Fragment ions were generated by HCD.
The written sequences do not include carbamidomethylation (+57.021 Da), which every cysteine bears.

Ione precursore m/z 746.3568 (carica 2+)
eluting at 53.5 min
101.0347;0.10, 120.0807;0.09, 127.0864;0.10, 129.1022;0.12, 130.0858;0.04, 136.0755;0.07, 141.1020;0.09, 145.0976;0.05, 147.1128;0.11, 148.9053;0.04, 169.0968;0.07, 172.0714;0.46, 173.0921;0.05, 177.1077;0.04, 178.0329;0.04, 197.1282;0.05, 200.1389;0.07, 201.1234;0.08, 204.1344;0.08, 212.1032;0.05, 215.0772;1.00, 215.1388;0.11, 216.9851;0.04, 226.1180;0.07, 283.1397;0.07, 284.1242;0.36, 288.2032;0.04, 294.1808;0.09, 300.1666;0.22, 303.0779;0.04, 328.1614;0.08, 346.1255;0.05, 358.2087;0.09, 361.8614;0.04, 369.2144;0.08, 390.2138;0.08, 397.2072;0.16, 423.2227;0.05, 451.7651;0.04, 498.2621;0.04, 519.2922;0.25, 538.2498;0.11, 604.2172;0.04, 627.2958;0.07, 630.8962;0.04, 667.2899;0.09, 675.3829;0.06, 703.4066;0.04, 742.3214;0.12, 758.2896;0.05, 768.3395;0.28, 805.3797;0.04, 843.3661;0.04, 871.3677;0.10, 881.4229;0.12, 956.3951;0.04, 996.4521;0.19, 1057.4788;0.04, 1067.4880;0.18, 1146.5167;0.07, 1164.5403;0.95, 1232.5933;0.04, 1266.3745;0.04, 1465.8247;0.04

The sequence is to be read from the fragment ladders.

The precursor at m/z 746.3568 with charge 2+ has a neutral mass of 1490.699 Da.

y-ion series, C-terminus onward, starting at 19.018 (water plus a proton):
y1 147.1128: +128.0950 = K
y2 294.1808: +147.0680 = F
y3 423.2227: +129.0419 = E
y4 538.2498: +115.0271 = D
y5 667.2899: +129.0401 = E
y6 768.3395: +101.0496 = T
y7 881.4229: +113.0834 = L/I
y8 996.4521: +115.0292 = D
y9 1067.4880: +71.0359 = A
y10 1164.5403: +97.0523 = P
Remainder from the last y ion to MH+: 327.17 = an unassigned stretch

Reading from the N-terminal end, the b series starts at a proton (1.007):
b1 101.0347: +100.0274 = G with the terminal +43.01
b2 215.0772: +114.0425 = N
b3 328.1614: +113.0842 = L/I

The matching sequence is [+43.0058]-GNLPADITEDEFK, which has a calculated mass of 1490.689 Da. These steps cannot tell L from I.

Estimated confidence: 99%
Marked peaks:
y1+	147.1128
y2+	294.1808
y3+	423.2227
y4+	538.2498
y5+	667.2899
y6+	768.3395
y7+	881.4229
y8+	996.4521
y9+	1067.4880
y10+	1164.5403
b1+	101.0347
b2+	215.0772
b3+	328.1614
y1-H2O+	129.1022
y1-NH3+	130.0858
a3+	300.1666
int PA-CO	141.1020
int PA	169.0968
int IT-H2O	197.1282
int IT	215.1388
int PAD	284.1242
int TED	346.1255
int LPAD	397.2072
int PADITE	627.2958
immonium F	120.0807